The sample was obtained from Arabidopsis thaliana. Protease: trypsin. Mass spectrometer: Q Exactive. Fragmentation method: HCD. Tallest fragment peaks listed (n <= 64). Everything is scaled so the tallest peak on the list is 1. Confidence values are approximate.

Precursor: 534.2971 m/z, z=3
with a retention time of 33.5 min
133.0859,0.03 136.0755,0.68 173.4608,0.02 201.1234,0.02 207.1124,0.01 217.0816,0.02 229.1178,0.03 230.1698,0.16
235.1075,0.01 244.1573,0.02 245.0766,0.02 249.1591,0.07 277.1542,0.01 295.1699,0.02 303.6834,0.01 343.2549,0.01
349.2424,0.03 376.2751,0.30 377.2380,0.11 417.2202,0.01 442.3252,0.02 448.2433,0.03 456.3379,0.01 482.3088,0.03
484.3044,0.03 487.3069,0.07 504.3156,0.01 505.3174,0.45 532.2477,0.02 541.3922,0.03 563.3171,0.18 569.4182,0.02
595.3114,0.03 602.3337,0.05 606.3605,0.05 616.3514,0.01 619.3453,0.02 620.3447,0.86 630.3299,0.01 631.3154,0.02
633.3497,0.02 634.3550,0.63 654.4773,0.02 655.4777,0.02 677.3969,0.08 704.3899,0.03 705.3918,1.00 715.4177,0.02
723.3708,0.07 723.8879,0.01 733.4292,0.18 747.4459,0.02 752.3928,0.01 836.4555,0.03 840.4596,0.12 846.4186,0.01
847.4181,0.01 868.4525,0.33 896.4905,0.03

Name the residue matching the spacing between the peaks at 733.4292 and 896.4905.
Taking the difference yields 163.0613, in agreement with tyrosine (Y), residue mass 163.0633.

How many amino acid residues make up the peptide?
The peptide has 9 residues.

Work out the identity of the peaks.
705.3918 → b4
620.3447 → y3
136.0755 → imm(Y)
634.3550 → b3
505.3174 → y2
868.4525 → b5
376.2751 → y1
733.4292 → y4
563.3171 → b2
230.1698 → cleaved tag
840.4596 → a5
377.2380 → b1
677.3969 → a4
487.3069 → y2-H2O
249.1591 → internal YI-CO
602.3337 → y3-H2O
606.3605 → a3
896.4905 → y5
349.2424 → a1
229.1178 → internal ID
217.0816 → internal DE-CO
201.1234 → internal ID-CO
715.4177 → y4-H2O
244.1573 → y2-H2O++
245.0766 → internal DE
207.1124 → internal AY-CO
277.1542 → internal YI
235.1075 → internal AY

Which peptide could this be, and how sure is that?
[+229.1629]-FWAAYIDEK[+229.1629]
Posterior probability: 99%

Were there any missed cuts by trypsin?
Zero.

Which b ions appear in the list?
b1, b2, b3, b4 and b5.